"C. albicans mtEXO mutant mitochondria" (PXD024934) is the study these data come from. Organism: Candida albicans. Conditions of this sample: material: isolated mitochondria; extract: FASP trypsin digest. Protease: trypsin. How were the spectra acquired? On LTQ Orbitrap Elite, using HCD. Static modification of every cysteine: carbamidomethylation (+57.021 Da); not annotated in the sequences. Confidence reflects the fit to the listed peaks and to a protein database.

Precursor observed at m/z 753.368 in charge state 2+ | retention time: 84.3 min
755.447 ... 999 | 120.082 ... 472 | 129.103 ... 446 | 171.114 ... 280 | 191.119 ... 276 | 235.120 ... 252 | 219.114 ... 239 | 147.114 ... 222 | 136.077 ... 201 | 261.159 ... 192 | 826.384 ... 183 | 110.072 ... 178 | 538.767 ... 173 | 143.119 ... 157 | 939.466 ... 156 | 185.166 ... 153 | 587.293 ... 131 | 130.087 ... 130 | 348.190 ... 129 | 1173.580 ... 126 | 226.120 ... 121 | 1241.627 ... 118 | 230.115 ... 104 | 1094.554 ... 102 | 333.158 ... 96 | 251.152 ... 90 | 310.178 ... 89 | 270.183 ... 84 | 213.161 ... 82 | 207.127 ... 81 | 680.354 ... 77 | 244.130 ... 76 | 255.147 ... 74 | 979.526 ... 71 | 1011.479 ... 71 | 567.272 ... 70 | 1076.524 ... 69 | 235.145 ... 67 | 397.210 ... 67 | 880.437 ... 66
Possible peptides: {"AFNPHLAEMFSNK": "99%"}
Mods: none; Elemental formula: C68H100N18O19S; Bonds covered: 10 of 12; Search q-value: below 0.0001
Ions assigned: H immonium at 110.072 | F immonium at 120.082 | y1-H2O at 129.103 | y1-NH3 at 130.087 | y1 at 147.114 | a2 at 191.119 | internal PH-CO at 207.127 | b2 at 219.114 | internal PH at 235.120 | y2-NH3 at 244.130 | internal HL at 251.152 | y2 at 261.159 | b3 at 333.158 | y3 at 348.190 | y9^2 at 538.767 | b5 at 567.272 | y10^2 at 587.293 | b6 at 680.354 | y7 at 826.384 | b8 at 880.437 | y8 at 939.466 | b9 at 1011.479 | y9 at 1076.524 | y10 at 1173.580